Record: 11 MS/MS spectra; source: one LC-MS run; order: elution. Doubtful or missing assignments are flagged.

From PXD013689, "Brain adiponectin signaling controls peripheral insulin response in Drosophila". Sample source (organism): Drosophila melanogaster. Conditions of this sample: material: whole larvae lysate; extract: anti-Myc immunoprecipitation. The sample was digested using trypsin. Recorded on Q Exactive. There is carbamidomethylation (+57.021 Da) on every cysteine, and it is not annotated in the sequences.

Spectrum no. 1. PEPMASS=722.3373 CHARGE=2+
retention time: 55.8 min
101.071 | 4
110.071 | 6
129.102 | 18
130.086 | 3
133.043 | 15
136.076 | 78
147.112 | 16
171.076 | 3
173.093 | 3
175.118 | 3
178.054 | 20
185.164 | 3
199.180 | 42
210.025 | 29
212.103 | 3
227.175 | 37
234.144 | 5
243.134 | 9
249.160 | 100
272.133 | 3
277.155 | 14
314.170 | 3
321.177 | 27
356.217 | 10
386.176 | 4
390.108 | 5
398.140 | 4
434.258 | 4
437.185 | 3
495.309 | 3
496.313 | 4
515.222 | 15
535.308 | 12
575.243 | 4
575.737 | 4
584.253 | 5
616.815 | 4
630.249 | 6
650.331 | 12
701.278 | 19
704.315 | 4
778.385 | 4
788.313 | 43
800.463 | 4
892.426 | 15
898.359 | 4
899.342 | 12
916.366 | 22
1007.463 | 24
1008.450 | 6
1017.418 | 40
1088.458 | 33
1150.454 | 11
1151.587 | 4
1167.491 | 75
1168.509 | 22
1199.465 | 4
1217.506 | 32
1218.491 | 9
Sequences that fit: {"LLEATQSADENN[-17.0265]R": "45%", "LLEATQSADEN[-17.0265]NR": "25%", "none of these": "30%"}
The peaks do not settle the modification site.
Assignments under the best match: 101.071: immonium Q, 175.118: y1, 199.180: a2, 227.175: b2, 272.133: y2, 314.170: internal-LEA, 356.217: b3, 386.176: y3, 515.222: y4, 630.249: y5, 701.278: y6, 788.313: y7, 898.359: y8-H2O, 899.342: y8-NH3, 916.366: y8, 1017.418: y9, 1088.458: y10, 1217.506: y11

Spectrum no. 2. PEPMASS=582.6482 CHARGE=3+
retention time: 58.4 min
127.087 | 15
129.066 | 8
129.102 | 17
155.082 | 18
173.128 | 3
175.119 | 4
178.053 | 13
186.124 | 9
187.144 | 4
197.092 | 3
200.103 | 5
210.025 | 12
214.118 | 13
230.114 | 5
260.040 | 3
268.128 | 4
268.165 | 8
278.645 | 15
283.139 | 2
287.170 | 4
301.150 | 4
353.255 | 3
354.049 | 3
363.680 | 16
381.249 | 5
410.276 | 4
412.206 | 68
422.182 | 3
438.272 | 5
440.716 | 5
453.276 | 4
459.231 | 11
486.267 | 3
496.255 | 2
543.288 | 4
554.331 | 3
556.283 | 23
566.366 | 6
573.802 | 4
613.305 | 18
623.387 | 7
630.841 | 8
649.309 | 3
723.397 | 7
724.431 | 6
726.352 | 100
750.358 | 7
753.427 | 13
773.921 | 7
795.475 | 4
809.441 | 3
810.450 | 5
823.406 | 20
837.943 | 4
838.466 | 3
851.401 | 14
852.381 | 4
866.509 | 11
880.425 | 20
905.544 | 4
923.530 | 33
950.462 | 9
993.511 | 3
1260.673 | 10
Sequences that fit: {"AGATGKPGLLGPP[+15.9949]GPP[+15.9949]GGGR": "75%", "none of these": "25%"}
Assignments: 127.087: internal-PG-CO, 129.066: b2, 155.082: internal-PG, 175.119: y1, 186.124: internal-GK, 200.103: b3, 230.114: internal-GAT, 268.128: internal-GPP[+15.9949], 268.165: internal-PGL, 278.645: y6++, 283.139: b4-H2O, 287.170: internal-TGK, 301.150: b4, 363.680: y8++, 381.249: internal-PGLL, 412.206: y9++, 438.272: internal-PGLLG, 440.716: y10++, 459.231: y5, 486.267: b6, 556.283: y6, 573.802: y13-NH3++, 613.305: y7, 630.841: y14++, 723.397: y16++, 726.352: y8, 753.427: b9, 773.921: y17++, 809.441: y18++, 823.406: y9, 837.943: y19++, 866.509: b10, 880.425: y10, 923.530: b11, 993.511: y11, 1260.673: y14

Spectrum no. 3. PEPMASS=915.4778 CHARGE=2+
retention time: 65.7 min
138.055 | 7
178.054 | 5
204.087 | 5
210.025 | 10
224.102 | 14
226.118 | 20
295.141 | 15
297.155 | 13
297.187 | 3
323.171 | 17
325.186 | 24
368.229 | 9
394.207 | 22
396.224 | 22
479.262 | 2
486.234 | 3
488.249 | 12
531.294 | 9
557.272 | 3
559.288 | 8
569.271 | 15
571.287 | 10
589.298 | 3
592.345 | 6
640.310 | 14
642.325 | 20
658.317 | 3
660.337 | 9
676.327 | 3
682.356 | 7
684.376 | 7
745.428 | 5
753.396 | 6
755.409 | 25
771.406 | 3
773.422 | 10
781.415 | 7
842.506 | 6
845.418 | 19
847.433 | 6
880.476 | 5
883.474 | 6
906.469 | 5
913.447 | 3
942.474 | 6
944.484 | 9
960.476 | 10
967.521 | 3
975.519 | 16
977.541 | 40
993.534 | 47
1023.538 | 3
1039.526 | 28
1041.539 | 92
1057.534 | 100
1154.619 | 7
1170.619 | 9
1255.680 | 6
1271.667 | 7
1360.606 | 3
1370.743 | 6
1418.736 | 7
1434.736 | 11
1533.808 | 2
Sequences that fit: {"APQVYTIPP[+15.9949]PKEQM[+15.9949]AK": "25%", "APQVYTIP[+15.9949]PPKEQM[+15.9949]AK": "5%", "APQVYTIPPP[+15.9949]KEQM[+15.9949]AK": "5%", "none of these": "65%"}
The peaks do not settle the modification site.
Assignments under the best match: 297.155: b3, 325.186: internal-PQV, 368.229: a4, 396.224: b4, 488.249: internal-PQVY, 531.294: a5, 559.288: b5, 589.298: internal-PQVYT, 642.325: b6-H2O, 660.337: b6, 745.428: a7, 755.409: b7-H2O, 773.422: b7, 847.433: y7, 883.474: precursor-CH4SO++, 906.469: precursor-H2O++, 942.474: y8-H2O, 960.476: y8, 993.534: y9-CH4SO, 1039.526: y9-H2O, 1057.534: y9, 1170.619: y10, 1271.667: y11, 1434.736: y12, 1533.808: y13

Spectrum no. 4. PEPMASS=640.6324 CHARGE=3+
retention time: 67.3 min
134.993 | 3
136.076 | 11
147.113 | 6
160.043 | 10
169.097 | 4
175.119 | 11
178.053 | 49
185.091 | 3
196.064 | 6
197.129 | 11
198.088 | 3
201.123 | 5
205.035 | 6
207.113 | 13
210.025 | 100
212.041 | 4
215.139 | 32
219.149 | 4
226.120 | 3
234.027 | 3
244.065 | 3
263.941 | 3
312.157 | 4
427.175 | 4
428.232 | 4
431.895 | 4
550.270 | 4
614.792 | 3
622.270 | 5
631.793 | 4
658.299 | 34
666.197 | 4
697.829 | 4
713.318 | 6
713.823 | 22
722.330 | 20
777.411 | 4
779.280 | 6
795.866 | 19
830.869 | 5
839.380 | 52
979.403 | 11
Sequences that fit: {"ELSFQSEEDRKNH[+15.9949]ER": "65%", "none of these": "35%"}
Assignments: 175.119: y1, 201.123: internal-LS, 215.139: a2, 312.157: b3-H2O, 428.232: y6++, 550.270: y8++, 614.792: y9++, 658.299: y10++, 713.318: y11-H2O++, 713.823: y11-NH3++, 722.330: y11++, 795.866: y12++, 830.869: y13-NH3++, 839.380: y13++

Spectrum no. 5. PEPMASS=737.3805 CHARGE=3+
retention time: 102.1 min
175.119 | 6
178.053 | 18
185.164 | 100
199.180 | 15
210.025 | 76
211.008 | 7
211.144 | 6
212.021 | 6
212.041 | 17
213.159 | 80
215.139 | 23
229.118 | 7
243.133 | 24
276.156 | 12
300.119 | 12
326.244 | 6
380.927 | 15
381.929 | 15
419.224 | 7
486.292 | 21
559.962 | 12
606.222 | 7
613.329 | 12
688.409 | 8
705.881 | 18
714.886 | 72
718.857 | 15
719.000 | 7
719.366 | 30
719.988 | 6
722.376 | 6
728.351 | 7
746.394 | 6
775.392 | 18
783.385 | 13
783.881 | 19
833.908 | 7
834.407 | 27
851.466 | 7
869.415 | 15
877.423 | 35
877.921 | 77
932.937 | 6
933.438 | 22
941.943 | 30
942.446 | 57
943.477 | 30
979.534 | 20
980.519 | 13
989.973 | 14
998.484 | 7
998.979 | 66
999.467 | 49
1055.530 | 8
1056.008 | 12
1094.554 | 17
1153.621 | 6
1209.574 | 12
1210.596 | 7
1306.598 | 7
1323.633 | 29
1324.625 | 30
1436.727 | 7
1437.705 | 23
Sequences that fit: {"VLIESTELNDDQYRLGNTK at M+2": "99%"}
Assignments: 185.164: a2, 213.159: b2, 326.244: b3, 419.224: y4, 688.409: y6, 718.857: y12++, 719.366: y12++ isotope, 783.385: y13++, 783.881: y13++ isotope, 833.908: y14++, 834.407: y14++ isotope, 851.466: y7, 877.423: y15++, 877.921: y15++ isotope, 932.937: y16-H2O++, 933.438: y16-NH3++, 941.943: y16++, 942.446: y16++ isotope, 979.534: y8, 989.973: y17-NH3++, 998.484: y17++, 998.979: y17++ isotope, 1094.554: y9, 1209.574: y10, 1306.598: y11-NH3, 1323.633: y11, 1324.625: y11 isotope, 1436.727: y12

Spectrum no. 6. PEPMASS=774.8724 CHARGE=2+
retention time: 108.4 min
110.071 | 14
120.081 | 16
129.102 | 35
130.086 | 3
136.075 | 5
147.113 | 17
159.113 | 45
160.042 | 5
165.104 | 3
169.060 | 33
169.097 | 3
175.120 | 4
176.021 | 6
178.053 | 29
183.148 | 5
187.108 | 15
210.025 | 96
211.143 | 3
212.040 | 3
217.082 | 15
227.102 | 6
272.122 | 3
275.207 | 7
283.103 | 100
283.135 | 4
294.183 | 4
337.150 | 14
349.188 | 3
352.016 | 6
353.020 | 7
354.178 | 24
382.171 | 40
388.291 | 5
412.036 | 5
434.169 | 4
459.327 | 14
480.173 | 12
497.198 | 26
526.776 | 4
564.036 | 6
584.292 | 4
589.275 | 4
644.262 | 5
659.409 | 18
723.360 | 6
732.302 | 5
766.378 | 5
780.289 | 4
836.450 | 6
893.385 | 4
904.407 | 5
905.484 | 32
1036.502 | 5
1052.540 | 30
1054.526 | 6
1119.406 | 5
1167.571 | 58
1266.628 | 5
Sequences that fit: {"AN[-17.0265]NVDFMDAEALKK": "65%", "ANN[-17.0265]VDFMDAEALKK": "10%", "none of these": "25%"}
The peaks do not settle the modification site.
Assignments under the best match: 120.081: immonium F, 129.102: y1-H2O, 130.086: y1-NH3, 147.113: y1, 169.060: b2, 272.122: internal-AEA, 275.207: y2, 283.103: b3, 354.178: a4, 382.171: b4, 388.291: y3, 459.327: y4, 480.173: b5-NH3, 497.198: b5, 526.776: y9++, 584.292: y10++, 644.262: b6, 659.409: y6, 905.484: y8, 1052.540: y9, 1167.571: y10, 1266.628: y11

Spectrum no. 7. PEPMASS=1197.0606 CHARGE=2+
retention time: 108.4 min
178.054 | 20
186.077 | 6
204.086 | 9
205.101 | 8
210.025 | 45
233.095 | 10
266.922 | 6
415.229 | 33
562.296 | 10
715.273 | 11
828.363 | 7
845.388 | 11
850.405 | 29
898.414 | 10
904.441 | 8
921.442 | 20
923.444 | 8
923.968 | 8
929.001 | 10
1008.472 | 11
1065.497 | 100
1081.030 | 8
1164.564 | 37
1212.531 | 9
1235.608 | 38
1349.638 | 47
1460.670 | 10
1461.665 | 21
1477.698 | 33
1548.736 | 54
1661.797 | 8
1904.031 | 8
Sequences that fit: {"TMVN[+0.9840]GNNLAQNAVGSASSNFGPNK": "75%", "TMVNGN[+0.9840]NLAQNAVGSASSNFGPNK": "10%", "none of these": "15%"}
Assignments under the best match: 205.101: a2, 233.095: b2, 415.229: y4, 562.296: y5, 715.273: b7-NH3, 828.363: b8-NH3, 845.388: b8, 850.405: y8, 898.414: b9-H2O, 921.442: y9, 1008.472: y10, 1065.497: y11, 1164.564: y12, 1212.531: b12-NH3, 1235.608: y13, 1349.638: y14, 1460.670: y15-NH3, 1477.698: y15, 1548.736: y16

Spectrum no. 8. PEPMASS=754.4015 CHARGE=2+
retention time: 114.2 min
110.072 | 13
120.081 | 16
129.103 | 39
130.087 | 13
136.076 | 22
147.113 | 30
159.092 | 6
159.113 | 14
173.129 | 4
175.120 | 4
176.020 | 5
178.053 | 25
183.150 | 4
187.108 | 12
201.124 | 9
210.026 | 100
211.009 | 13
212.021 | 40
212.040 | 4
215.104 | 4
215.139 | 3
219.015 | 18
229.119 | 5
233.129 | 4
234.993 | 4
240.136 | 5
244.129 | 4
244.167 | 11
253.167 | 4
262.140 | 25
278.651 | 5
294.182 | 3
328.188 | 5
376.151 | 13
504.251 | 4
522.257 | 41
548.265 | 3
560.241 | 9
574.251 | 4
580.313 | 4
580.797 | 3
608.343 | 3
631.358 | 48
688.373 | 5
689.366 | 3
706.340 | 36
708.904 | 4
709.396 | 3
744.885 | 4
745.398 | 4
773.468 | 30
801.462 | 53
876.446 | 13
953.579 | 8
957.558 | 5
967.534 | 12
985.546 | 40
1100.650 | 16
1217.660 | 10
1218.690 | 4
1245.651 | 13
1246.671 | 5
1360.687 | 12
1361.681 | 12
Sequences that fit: {"LRVFDGIPSPYDK at M+1": "99%"}
Assignments: 120.081: immonium F, 129.103: y1-H2O, 130.087: y1-NH3, 136.076: immonium Y, 147.113: y1, 244.129: y2-H2O, 253.167: b2-NH3, 262.140: y2, 376.151: internal-PYD, 504.251: y4-H2O, 522.257: y4, 631.358: b5, 688.373: b6, 706.340: y6, 773.468: a7, 801.462: b7, 876.446: y8, 957.558: a9, 967.534: b9-H2O, 985.546: b9, 1217.660: a11, 1245.651: b11, 1360.687: b12, 1361.681: b12 isotope

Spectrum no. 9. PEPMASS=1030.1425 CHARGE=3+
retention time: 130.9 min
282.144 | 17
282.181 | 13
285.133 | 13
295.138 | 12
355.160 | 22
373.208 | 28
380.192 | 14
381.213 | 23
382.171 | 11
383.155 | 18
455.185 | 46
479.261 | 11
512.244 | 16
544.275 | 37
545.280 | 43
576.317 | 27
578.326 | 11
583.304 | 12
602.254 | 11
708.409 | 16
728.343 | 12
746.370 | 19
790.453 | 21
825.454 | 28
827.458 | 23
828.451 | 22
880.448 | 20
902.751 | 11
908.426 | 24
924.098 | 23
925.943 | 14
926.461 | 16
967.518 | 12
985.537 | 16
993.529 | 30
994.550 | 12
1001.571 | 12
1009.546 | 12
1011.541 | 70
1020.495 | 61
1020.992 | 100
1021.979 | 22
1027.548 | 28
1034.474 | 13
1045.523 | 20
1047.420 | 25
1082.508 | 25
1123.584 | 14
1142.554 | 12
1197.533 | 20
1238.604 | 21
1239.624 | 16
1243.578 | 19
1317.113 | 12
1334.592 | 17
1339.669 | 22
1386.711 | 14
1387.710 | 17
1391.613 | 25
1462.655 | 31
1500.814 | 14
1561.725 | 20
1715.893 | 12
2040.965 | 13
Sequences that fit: {"WMHFSN[+0.9840]GSVPPNAVVAGHDSDGDTIYVGR at M+2": "85%", "WMHFSNGSVPPN[+0.9840]AVVAGHDSDGDTIYVGR at M+2": "5%"}
Assignments under the best match: 380.192: internal-PPNA, 381.213: internal-SVPP, 455.185: b3, 479.261: internal-PPNAV, 578.326: internal-PPNAVV, 602.254: b4, 708.409: y6, 880.448: y8, 1020.495: y20++, 1020.992: y20++ isotope, 1047.420: b9, 1082.508: y10, 1197.533: y11, 1334.592: y12, 1391.613: y13, 1462.655: y14, 1561.725: y15

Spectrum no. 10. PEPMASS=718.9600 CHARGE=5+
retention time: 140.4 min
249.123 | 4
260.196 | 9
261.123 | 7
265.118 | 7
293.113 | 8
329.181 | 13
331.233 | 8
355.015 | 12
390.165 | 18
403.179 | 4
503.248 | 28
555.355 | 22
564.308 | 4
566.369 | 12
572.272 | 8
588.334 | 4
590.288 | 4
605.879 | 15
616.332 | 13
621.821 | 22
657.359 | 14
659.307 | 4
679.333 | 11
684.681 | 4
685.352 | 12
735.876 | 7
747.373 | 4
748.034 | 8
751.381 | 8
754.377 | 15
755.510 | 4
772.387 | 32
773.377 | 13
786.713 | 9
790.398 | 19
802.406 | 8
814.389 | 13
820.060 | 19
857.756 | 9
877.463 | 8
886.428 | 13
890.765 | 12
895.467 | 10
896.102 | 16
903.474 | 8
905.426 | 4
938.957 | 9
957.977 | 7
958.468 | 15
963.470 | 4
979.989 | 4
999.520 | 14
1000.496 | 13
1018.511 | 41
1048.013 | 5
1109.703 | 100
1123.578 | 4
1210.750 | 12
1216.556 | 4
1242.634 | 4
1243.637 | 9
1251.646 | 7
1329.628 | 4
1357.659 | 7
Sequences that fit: {"LPYELSSLDLTDFHTEKELN[+0.9840]DKLNDYYALK at M+2": "90%"}
Assignments: 260.196: y2, 261.123: internal-PY, 265.118: internal-YE-CO, 293.113: internal-YE, 329.181: y5++, 331.233: y3, 390.165: internal-PYE, 403.179: internal-SSLD, 503.248: b4, 564.308: y9++, 588.334: a5, 616.332: b5, 621.821: y10++, 657.359: y5, 679.333: y11++, 685.352: b6-H2O, 735.876: y12++, 748.034: y18+++, 754.377: y6-H2O, 772.387: y6, 790.398: b7, 820.060: y20+++, 857.756: y21+++, 886.428: y7, 896.102: y22+++, 903.474: b8, 999.520: y8, 1000.496: b9-H2O, 1018.511: b9, 1048.013: y17++, 1242.634: y10, 1243.637: y10 isotope, 1357.659: y11

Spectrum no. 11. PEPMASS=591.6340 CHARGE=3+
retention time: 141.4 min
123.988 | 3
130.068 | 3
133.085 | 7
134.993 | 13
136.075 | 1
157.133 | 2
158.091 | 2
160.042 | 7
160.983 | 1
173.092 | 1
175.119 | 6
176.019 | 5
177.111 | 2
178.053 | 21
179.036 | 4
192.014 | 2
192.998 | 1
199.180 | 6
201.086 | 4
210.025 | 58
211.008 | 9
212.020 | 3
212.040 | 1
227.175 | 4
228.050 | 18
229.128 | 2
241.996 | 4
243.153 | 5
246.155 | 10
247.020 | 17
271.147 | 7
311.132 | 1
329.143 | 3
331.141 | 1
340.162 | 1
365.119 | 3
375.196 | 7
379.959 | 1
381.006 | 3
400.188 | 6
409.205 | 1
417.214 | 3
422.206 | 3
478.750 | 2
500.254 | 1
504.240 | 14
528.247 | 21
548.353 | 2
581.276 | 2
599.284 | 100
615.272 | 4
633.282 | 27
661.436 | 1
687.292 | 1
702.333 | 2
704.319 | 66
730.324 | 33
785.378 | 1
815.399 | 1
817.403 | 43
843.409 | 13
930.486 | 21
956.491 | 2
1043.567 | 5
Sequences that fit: {"[+26.0157]-MLEQAMILLAEEEAR": "90%"}
Assignments: 130.068: a1, 158.091: y1-NH3, 173.092: internal-AE-CO, 175.119: y1, 199.180: internal-IL-CO, 201.086: internal-AE, 227.175: internal-IL, 229.128: y2-NH3, 243.153: a2, 246.155: y2, 271.147: b2, 311.132: internal-EQA-H2O, 329.143: internal-EQA, 331.141: internal-QAM, 375.196: y3, 400.188: b3, 409.205: y7++, 500.254: a4, 504.240: y4, 528.247: b4, 581.276: b5-H2O, 599.284: b5, 615.272: y5-H2O, 633.282: y5, 687.292: y6-NH3, 702.333: a6, 704.319: y6, 730.324: b6, 817.403: y7, 843.409: b7, 930.486: y8, 956.491: b8, 1043.567: y9